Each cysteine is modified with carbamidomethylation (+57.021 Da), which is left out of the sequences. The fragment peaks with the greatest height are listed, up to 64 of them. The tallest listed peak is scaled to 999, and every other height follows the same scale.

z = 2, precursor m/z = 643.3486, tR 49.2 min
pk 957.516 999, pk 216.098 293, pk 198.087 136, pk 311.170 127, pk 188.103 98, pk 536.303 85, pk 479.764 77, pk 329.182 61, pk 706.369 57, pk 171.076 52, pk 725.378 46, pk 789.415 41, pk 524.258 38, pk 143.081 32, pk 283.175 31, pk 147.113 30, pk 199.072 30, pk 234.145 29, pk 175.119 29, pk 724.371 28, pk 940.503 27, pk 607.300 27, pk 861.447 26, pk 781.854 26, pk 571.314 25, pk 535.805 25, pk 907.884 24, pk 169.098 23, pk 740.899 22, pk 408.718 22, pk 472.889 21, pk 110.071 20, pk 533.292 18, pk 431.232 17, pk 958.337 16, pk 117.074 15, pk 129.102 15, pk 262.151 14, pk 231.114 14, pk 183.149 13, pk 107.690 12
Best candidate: NTLPAAFHTVSK [confident]
PTMs: none; Chemical formula: C58H92N16O17; Mass error: +0.0 ppm; Explained intensity: 72%; Cleavages seen: 5 of 11; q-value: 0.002; Stretches of unproven order: N1-T2, P4-F7, H8-V10
Matched peaks:
pk 957.516 999 y9, pk 216.098 293 b2, pk 198.087 136 b2-H2O, pk 311.170 127 b3-H2O, pk 188.103 98 a2, pk 536.303 85 n/a, pk 479.764 77 n/a, pk 329.182 61 b3, pk 706.369 57 n/a, pk 171.076 52 n/a, pk 725.378 46 n/a, pk 789.415 41 n/a, pk 524.258 38 int. PAAFH, pk 143.081 32 int. AA, pk 283.175 31 n/a, pk 147.113 30 y1, pk 199.072 30 b2-NH3, pk 234.145 29 y2, pk 175.119 29 n/a, pk 724.371 28 n/a, pk 940.503 27 n/a, pk 607.300 27 n/a, pk 861.447 26 n/a, pk 781.854 26 n/a, pk 571.314 25 y5, pk 535.805 25 y10²⁺, pk 907.884 24 n/a, pk 169.098 23 int. PA, pk 740.899 22 n/a, pk 408.718 22 n/a, pk 472.889 21 n/a, pk 110.071 20 Imm-H, pk 533.292 18 n/a, pk 431.232 17 n/a, pk 958.337 16 n/a, pk 117.074 15 n/a, pk 129.102 15 y1-H2O, pk 262.151 14 n/a, pk 231.114 14 n/a, pk 183.149 13 n/a, pk 107.690 12 n/a

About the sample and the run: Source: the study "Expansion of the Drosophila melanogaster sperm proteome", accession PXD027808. The sample originates from Drosophila melanogaster. The sample: strain: w1118; material: sperm from seminal vesicles; time: 7 days old; medium: cornmeal medium. Enzyme used for proteolysis: trypsin. Spectra from Q Exactive.